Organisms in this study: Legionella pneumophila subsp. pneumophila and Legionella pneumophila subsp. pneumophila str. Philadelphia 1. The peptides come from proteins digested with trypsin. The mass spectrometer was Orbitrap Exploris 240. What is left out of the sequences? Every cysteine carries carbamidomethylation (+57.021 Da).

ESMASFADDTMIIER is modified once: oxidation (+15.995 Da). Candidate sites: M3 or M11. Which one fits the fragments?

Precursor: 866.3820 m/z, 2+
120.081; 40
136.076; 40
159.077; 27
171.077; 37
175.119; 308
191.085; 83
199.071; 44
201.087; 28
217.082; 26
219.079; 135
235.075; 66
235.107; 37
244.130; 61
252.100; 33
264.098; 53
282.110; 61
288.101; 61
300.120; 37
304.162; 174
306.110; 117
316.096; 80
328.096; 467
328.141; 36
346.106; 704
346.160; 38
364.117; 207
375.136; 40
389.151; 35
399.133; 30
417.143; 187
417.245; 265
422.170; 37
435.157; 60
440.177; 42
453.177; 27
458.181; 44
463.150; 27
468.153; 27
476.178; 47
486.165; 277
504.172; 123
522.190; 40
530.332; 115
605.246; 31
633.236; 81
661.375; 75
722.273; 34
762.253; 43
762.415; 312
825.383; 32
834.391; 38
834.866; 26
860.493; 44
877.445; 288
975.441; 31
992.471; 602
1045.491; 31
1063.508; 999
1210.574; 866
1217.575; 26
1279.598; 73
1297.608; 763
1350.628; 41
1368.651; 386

Assigned site M3: ESM(ox)ASFADDTMIIER. For y9 at 1063.508, y10 at 1210.574 and y11 at 1297.608, M3 gives a match and placement on M11 gives none.

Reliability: high, 99%
Annotated peaks: y1 (175.12) | y2 (304.16) | y3 (417.25) | y4 (530.33) | y5 (661.38) | y6 (762.42) | y7 (877.45) | y8 (992.47) | y9 (1063.51) | y10 (1210.57) | y11 (1297.61) | y12 (1368.65) | b2 (217.08) | b3 (364.12) | b4 (435.16) | b5 (522.19) | y8-NH3 (975.44) | y9-H2O (1045.49) | y11-H2O (1279.60) | y12-H2O (1350.63) | b2-H2O (199.07) | b3-CH4SO (300.12) | b3-H2O (346.11) | b4-H2O (417.14) | b5-H2O (504.17) | b7-H2O (722.27) | internal AS (159.08) | internal M(ox)A-CO (191.09) | internal M(ox)A (219.08) | internal SM(ox) (235.08) | internal SF (235.11) | internal SM(ox)A-H2O (288.10) | internal SM(ox)A (306.11) | internal M(ox)ASF (453.18) | internal DDTM (463.15) | immonium F (120.08)